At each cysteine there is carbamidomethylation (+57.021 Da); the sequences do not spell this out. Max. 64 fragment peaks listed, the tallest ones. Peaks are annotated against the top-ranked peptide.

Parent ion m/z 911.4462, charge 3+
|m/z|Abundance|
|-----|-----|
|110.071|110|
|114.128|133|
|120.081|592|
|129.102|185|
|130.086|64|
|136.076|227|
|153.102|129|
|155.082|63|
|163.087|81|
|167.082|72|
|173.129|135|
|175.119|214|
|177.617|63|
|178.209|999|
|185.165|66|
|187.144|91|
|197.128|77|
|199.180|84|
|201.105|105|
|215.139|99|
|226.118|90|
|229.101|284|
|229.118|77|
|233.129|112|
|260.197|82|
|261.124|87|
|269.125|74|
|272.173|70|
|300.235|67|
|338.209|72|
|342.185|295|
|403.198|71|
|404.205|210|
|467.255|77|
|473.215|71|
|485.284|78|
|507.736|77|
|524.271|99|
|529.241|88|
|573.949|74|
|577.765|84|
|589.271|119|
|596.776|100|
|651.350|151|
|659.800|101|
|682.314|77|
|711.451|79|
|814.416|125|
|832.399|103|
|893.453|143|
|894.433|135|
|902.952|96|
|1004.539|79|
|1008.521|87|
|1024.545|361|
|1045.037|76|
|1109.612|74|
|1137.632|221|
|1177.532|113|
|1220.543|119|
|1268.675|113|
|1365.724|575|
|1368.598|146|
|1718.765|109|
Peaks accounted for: none
Candidate peptides: unassigned

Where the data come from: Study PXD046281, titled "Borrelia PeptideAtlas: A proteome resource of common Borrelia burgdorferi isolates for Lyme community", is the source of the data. Source species: Borreliella burgdorferi. The sample: run type: fraction series; strain: B31-5A4; extract: total proteome, high pH reversed-phase fractionation; fraction: fraction 10.